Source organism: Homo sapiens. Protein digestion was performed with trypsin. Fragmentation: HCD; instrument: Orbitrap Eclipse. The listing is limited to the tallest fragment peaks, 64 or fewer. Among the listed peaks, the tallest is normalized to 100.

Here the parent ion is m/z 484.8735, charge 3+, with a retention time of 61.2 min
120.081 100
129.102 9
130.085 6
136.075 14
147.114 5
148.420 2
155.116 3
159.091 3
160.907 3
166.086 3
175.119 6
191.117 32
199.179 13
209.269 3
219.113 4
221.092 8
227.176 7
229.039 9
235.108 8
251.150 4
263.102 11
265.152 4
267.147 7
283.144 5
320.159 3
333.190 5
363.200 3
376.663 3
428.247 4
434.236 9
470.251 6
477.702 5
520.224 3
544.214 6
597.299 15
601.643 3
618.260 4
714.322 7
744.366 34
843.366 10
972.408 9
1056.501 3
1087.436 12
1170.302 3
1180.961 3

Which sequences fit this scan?
1. AFFDEEEDHWK	0.99

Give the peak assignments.
120.081 [immonium F] | 129.102 [y1-H2O] | 130.085 [y1-NH3] | 147.114 [y1] | 159.091 [immonium W] | 191.117 [a2] | 219.113 [b2] | 235.108 [internal FD-CO] | 263.102 [internal FD] | 333.190 [y2] | 470.251 [y3] | 477.702 [y7-H2O^2] | 714.322 [y5] | 843.366 [y6] | 972.408 [y7] | 1087.436 [y8]